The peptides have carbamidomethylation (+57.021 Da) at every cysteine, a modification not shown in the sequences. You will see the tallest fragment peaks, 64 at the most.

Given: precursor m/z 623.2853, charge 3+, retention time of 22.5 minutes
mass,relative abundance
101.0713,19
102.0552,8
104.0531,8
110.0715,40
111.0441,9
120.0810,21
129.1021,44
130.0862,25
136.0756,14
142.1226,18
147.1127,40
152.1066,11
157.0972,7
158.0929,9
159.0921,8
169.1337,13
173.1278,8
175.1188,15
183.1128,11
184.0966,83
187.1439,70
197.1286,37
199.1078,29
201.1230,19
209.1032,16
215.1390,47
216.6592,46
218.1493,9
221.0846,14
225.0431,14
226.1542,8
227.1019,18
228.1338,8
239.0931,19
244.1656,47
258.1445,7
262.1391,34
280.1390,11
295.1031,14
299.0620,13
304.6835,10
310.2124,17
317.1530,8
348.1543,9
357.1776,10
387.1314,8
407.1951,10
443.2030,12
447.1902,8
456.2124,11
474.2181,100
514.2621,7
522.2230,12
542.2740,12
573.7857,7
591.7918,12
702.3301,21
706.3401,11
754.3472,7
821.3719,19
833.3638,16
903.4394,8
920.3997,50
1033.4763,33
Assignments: 147.1127 [y1], 407.1951 [y3], 522.2230 [y4], 706.3401 [y6], 821.3719 [y7], 129.1021 [y1-H2O], 130.0862 [y1-NH3], 258.1445 [y2-H2O], 101.0713 [a1], 102.0552 [immonium E], 104.0531 [immonium M]
Peptide: QSSM(ox)K(succ)QIQDAIDMEK
Estimated confidence: probable
Mods: oxidation on M4 and succinylation on K5; Formula: C75H126N20O31S2; Matched intensity: 16%; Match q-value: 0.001; Species: Mus musculus; Measured neutral mass: 1866.834 Da; Stretches of unproven order: Q1-Q8, A10-I11, M13-E14

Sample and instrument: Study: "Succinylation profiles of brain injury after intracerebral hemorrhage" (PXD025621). The material is from Mus musculus. Conditions of this sample: strain: C57BL/6; material: brain tissue; treatment: sham (saline injection); time: 3 days after surgery; extract: succinyllysine-enriched peptides. Peptides were produced with trypsin as the protease. Spectra from Q Exactive HF, fragmentation method HCD.